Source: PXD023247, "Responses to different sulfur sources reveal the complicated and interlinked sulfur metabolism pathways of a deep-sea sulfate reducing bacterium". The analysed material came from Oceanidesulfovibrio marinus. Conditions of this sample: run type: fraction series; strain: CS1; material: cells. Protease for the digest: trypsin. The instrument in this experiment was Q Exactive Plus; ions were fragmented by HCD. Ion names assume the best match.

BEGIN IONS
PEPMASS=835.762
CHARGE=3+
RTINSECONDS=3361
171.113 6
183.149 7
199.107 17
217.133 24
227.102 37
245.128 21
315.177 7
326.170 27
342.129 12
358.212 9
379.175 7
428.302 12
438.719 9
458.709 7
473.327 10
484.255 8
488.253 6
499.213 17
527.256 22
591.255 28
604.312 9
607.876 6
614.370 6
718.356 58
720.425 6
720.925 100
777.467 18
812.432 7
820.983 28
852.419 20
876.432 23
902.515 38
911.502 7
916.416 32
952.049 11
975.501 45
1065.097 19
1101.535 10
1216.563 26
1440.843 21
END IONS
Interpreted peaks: y3 +M[Oxidation]GR (379.175), y5 +PD (591.255), y8 +PID (916.416), y8(2+) (458.709), b4 (614.370), b6 +M[Oxidation]D (876.432), b7 +V (975.501), y3-CH4SO (315.177), y5-CH4SO (527.256), y8-CH4SO (852.419), b6-CH4SO (812.432), b7-CH4SO (911.502)
Best hit: [TMT6plex]-LAAEM[Oxidation]DVPFLGSIPIDPDM[Oxidation]GR, very likely
Monoisotopic mass: 2504.2494 Da; Bonds covered: 6 of 20; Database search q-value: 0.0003; Source protein: Iron-sulfur cluster carrier protein (DQK91_17290, A0A6P1ZEL3); Residues: 233-253